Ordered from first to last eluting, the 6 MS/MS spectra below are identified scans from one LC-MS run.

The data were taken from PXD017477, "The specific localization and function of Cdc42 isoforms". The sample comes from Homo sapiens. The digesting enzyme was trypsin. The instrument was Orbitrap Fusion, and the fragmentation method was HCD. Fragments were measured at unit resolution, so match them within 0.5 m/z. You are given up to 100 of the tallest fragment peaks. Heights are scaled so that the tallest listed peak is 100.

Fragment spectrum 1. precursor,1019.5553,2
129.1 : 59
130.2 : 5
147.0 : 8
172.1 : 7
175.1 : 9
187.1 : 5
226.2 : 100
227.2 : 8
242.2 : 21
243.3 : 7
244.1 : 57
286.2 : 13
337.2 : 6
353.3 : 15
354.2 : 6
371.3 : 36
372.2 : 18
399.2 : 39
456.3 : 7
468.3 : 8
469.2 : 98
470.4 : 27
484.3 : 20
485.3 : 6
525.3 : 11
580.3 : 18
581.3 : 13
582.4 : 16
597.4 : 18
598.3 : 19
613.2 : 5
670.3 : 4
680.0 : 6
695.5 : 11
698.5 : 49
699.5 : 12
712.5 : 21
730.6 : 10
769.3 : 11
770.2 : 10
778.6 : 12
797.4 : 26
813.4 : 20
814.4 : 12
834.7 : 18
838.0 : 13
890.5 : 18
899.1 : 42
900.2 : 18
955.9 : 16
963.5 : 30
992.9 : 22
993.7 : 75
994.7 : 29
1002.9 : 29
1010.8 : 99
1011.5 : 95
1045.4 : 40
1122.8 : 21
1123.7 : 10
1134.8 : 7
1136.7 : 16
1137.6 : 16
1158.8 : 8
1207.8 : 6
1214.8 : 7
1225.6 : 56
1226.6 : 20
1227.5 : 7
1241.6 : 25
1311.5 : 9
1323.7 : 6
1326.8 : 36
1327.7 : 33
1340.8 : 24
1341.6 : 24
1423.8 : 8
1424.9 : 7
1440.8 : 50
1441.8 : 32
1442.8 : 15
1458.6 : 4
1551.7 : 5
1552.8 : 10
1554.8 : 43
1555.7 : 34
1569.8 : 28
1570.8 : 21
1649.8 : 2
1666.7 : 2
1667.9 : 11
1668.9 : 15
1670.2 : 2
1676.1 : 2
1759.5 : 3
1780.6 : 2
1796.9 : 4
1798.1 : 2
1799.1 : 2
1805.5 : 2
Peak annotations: y1 +K = 147.0, y2 +P = 244.1, y4 +PK = 469.2, y5 +Q = 597.4, y6 +T = 698.5, y7 +V = 797.4, y9 +PV = 993.7, y10 +E = 1122.8, y11 +C = 1225.6, y12 +T = 1326.8, y13 +N = 1440.8, y14 +N = 1554.8, y15 +L = 1667.9, y15 2+ = 834.7, y16 +E = 1796.9, y16 2+ = 899.1, b2 +IK = 242.2, b3 +E = 371.3, b4 +L = 484.3, b5 +N = 598.3, b6 +N = 712.5, b7 +T = 813.4, b9 +CE = 1045.4, b11 +PV = 1241.6, b12 +V = 1340.8, b14 +TQ = 1569.8, b15 +P = 1666.7, y1-H2O = 129.1, y2-H2O = 226.2, y11-H2O = 1207.8, b3-H2O = 353.3, b6-NH3 = 695.5, b12-NH3 = 1323.7, b14-H2O = 1551.7, b14-NH3 = 1552.8, a4 = 456.3, b5-H2O or y5-NH3 = 580.3, precursor-H2O 2+ = 1010.8, precursor-NH3 2+ = 1011.5, y4 iso1 = 470.4, b4 iso1 = 485.3, y6 iso1 = 699.5, b7 iso1 = 814.4, y9 iso1 = 994.7, y10 iso1 = 1123.7, y11 iso1 = 1226.6, y12 iso1 = 1327.7, b12 iso1 = 1341.6, y14 iso1 = 1555.7, b14 iso1 = 1570.8, y16 iso1 = 1798.1
Proposed sequence: IKELNNTCEPVVTQPKPK - probable, 90%

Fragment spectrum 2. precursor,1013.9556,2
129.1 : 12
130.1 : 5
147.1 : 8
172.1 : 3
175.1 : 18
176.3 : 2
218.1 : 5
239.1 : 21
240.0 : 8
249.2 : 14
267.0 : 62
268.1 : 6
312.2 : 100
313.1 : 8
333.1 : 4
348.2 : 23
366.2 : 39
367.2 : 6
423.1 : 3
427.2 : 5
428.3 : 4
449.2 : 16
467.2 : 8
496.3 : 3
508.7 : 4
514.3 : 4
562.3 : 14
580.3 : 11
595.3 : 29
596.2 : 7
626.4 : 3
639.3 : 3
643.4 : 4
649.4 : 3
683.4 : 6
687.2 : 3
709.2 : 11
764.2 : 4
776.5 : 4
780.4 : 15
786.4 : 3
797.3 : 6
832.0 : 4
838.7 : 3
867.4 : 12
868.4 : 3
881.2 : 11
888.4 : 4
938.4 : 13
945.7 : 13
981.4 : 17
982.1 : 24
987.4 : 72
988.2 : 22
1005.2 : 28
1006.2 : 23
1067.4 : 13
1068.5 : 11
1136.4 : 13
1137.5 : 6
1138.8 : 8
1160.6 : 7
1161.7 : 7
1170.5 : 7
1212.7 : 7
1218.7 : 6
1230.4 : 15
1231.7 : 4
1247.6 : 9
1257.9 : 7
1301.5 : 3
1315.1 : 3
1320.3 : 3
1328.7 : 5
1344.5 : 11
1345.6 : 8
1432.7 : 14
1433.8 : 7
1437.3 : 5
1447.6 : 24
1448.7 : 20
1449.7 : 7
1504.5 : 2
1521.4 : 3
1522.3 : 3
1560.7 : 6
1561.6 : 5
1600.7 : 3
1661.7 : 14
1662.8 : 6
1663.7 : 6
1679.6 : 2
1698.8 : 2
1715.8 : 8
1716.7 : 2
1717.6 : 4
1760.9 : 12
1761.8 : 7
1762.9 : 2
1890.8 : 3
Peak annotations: y1 +R = 175.1, y2 +H = 312.2, y3 +D = 427.2, y5 +PA = 595.3, y6 +N = 709.2, y7 +A = 780.4, y8 +S = 867.4, y9 +A = 938.4, y10 +E = 1067.4, y12 +NY = 1344.5, y13 +C = 1447.6, y14 +I = 1560.7, y15 +T = 1661.7, y16 +V = 1760.9, y16 2+ = 881.2, y17 2+ +E = 945.7, b2 +HE = 267.0, b3 +V = 366.2, b4 +T = 467.2, b5 +I = 580.3, b6 +C = 683.4, b7 +N = 797.3, b10 +YEA = 1160.6, b11 +S = 1247.6, b13 +AN = 1432.7, b15 +PA = 1600.7, b16 +D = 1715.8, b2-H2O = 249.2, b3-H2O = 348.2, b4-H2O = 449.2, b5-H2O = 562.3, b12-NH3 = 1301.5, b16-NH3 = 1698.8, a2 = 239.1, y11 or b11-NH3 = 1230.4, precursor-H2O 2+ = 1005.2, b3 iso1 = 367.2, y5 iso1 = 596.2, y8 iso1 = 868.4, y10 iso1 = 1068.5, y12 iso1 = 1345.6, b13 iso1 = 1433.8, y13 iso1 = 1448.7, y14 iso1 = 1561.6, y15 iso1 = 1662.8, b16 iso1 = 1716.7, y16 iso1 = 1761.8
Proposed sequence: HEVTICNYEASANPADHR - probable, 90%

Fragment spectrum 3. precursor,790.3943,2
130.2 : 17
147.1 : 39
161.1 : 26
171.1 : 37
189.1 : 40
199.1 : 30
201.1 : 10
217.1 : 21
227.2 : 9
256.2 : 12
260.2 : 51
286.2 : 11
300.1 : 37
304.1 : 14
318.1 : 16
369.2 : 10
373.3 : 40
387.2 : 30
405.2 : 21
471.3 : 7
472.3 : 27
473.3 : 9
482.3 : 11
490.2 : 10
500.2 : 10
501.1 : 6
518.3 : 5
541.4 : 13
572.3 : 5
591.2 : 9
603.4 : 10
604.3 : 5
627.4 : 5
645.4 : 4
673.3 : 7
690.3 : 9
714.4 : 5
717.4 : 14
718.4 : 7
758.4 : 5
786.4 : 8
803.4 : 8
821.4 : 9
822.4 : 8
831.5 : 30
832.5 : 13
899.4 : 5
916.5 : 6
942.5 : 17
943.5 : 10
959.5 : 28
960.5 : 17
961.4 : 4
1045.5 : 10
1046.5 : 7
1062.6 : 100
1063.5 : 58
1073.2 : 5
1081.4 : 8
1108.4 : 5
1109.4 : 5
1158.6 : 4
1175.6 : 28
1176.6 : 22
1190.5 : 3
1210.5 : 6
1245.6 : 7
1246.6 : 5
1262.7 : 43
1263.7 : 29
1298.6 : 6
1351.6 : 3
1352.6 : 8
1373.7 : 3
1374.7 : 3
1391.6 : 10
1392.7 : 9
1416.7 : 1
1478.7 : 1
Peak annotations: y1 +K = 147.1, y2 +L = 260.2, y3 +I = 373.3, y4 +V = 472.3, y5 +M = 603.4, y6 +N = 717.4, y7 +N = 831.5, y8 +Q = 959.5, y9 +C = 1062.6, y10 +L = 1175.6, y11 +S = 1262.7, y12 +E = 1391.6, y13 +S = 1478.7, b2 +TS = 189.1, b3 +E = 318.1, b4 +S = 405.2, b5 +L = 518.3, b10 = 1108.4, y8-NH3 = 942.5, y9-NH3 = 1045.5, y10-NH3 = 1158.6, y11-NH3 = 1245.6, y12-H2O = 1373.7, y12-NH3 = 1374.7, b2-H2O = 171.1, b3-H2O = 300.1, b4-H2O = 387.2, b5-H2O = 500.2, b11-NH3 = 1190.5, b13-NH3 = 1416.7, a2 = 161.1, a5 = 490.2, y4 iso1 = 473.3, y6 iso1 = 718.4, y7 iso1 = 832.5, y8-NH3 iso1 = 943.5, y8 iso1 = 960.5, y9-NH3 iso1 = 1046.5, y9 iso1 = 1063.5, b10 iso1 = 1109.4, y10 iso1 = 1176.6, y11-NH3 iso1 = 1246.6, y11 iso1 = 1263.7, y12 iso1 = 1392.7
Proposed sequence: TSESLCQNNMVILK - probable, 90%

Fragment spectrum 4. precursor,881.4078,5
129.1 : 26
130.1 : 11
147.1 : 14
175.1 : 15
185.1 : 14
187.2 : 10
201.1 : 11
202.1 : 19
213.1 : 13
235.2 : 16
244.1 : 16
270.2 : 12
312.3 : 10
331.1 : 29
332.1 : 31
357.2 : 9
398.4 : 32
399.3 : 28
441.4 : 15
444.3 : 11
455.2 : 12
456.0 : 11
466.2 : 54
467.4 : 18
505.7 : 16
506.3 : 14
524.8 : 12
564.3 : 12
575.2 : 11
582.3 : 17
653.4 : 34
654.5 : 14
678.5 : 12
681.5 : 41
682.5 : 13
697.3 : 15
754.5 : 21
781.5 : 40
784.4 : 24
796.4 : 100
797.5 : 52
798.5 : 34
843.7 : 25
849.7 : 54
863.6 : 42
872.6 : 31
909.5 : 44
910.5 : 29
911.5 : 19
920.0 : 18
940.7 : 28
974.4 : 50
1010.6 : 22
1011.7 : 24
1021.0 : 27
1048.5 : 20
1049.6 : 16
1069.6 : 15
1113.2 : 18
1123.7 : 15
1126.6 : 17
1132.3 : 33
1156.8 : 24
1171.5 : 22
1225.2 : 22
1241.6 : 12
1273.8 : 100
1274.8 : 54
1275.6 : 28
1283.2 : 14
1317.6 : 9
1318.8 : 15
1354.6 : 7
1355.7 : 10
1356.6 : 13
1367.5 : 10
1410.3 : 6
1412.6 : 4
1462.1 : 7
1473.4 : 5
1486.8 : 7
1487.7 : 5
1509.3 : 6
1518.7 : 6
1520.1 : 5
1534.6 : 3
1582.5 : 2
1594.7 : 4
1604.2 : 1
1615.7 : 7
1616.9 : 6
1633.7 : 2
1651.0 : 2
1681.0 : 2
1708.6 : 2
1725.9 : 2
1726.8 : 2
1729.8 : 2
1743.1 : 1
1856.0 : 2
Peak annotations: y1 +R = 175.1, y3 2+ +HG = 185.1, y4 +P = 466.2, y6 +CK = 697.3, y7 +S = 784.4, y9 +TY = 1048.5, y9 2+ = 524.8, y13 2+ = 754.5, y14 +S = 1594.7, y15 2+ +M = 863.6, y16 2+ +I = 920.0, y18 2+ +SD = 1021.0, y20 2+ +AI = 1113.2, y21 2+ +S = 1156.8, y22 2+ +H = 1225.2, y23 2+ +P = 1273.8, y23 3+ = 849.7, y26 3+ +SSV = 940.7, y27 3+ +T = 974.4, y29 2+ +DQ = 1582.5, y31 3+ +DD = 1132.3, y34 3+ +DLT = 1241.6, b2 +IR = 270.2, b3 +Q = 398.4, b5 +PS = 582.3, b6 +V = 681.5, b7 +D = 796.4, b8 +L = 909.5, b9 +T = 1010.6, b12 +DDD = 1355.7, b12 2+ = 678.5, b24 2+ = 1283.2, b5-H2O = 564.3, y11 2+ or a6 = 653.4, b6 iso1 = 682.5, b7 iso1 = 797.5, b8 iso1 = 910.5, y9 iso1 = 1049.6
Proposed sequence: IRQPSVDLTDDDQTSSVPHSAISDIMSSDQETYSCKPHGR - probable, 90%

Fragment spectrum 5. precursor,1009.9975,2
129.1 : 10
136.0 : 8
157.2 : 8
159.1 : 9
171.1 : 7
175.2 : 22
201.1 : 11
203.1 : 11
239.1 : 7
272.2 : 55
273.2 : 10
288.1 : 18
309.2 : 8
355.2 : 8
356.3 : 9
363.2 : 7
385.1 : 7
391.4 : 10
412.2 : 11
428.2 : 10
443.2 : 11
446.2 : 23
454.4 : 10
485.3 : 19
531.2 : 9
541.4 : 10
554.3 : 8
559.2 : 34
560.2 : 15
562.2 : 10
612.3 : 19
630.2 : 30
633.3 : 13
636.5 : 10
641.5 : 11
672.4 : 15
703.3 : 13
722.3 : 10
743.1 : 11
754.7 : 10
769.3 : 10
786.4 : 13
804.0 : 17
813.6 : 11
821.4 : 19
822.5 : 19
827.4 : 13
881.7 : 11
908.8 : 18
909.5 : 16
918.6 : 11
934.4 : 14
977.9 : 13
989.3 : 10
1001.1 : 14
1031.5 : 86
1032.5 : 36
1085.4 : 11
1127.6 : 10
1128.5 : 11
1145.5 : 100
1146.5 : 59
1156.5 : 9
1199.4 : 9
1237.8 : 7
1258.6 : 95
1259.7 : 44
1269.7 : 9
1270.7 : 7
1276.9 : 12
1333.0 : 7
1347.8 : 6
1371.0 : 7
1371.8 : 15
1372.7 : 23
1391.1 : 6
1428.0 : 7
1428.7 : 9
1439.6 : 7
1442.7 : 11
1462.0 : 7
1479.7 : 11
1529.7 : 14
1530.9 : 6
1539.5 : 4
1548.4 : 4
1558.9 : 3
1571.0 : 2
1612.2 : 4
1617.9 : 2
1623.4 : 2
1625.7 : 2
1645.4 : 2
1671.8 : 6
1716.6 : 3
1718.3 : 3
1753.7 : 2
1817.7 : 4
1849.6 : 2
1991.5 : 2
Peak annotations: y3 +SER = 391.4, y5 +GN = 562.2, y6 +A = 633.3, y8 +ST = 821.4, y9 +L = 934.4, y10 +P = 1031.5, y11 +N = 1145.5, y12 +I = 1258.6, y13 +I = 1371.8, y14 +A = 1442.7, y14 2+ = 722.3, y15 +S = 1529.7, b2 +TT = 203.1, b11 = 1085.4, y1-H2O = 157.2, y11-H2O = 1127.6, y11-NH3 = 1128.5, b4-H2O = 385.1, b6-H2O = 559.2, b15-H2O = 1439.6, a3 = 272.2, y1 or a2 = 175.2, b7-H2O or y12 2+ = 630.2, precursor-H2O 2+ = 1001.1, b6-H2O iso1 = 560.2, y10 iso1 = 1032.5, y11 iso1 = 1146.5, y12 iso1 = 1259.7, y15 iso1 = 1530.9
Proposed sequence: TTPCSSAIINPLSTAGNSER - probable, 90%

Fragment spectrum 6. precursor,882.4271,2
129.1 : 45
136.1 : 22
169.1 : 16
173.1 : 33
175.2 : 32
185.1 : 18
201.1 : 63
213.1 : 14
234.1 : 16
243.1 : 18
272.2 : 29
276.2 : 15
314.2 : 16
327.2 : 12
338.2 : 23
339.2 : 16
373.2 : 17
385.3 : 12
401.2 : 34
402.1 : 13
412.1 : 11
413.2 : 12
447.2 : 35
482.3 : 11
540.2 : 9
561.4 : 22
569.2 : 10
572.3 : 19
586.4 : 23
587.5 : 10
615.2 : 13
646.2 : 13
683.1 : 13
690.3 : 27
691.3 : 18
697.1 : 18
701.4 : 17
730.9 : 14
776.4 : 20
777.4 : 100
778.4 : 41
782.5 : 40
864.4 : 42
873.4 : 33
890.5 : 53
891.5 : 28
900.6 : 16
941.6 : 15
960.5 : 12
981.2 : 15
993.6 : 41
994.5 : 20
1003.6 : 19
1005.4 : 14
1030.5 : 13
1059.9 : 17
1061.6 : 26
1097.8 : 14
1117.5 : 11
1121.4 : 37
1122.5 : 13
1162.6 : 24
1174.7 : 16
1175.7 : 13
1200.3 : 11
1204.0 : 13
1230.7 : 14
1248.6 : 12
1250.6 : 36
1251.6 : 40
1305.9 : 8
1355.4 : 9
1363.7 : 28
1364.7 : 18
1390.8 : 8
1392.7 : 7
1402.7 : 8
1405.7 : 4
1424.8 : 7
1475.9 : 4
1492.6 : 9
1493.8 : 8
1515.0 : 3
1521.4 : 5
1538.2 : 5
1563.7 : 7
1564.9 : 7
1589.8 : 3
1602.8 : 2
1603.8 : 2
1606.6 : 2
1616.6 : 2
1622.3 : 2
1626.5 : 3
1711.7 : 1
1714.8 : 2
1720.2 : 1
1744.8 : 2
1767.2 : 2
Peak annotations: y1 +R = 175.2, y4 +YSF = 572.3, y5 +E = 701.4, y6 +Y = 864.4, y7 +E = 993.6, y8 +K = 1121.4, y8 2+ = 561.4, y9 +E = 1250.6, y10 +I = 1363.7, y11 +E = 1492.6, y12 +A = 1563.7, y12 2+ = 782.5, b2 +SL = 201.1, b3 +A = 272.2, b4 +E = 401.2, b8 = 900.6, b13 = 1589.8, b12-H2O = 1424.8, a2 = 173.1, a4 = 373.2, precursor-H2O 2+ = 873.4, Imm-Y = 136.1, y7 iso1 = 994.5, y8 iso1 = 1122.5, y10 iso1 = 1364.7, y11 iso1 = 1493.8, y12 iso1 = 1564.9
Proposed sequence: SLAEIEKEYEYSFR - secure, 99%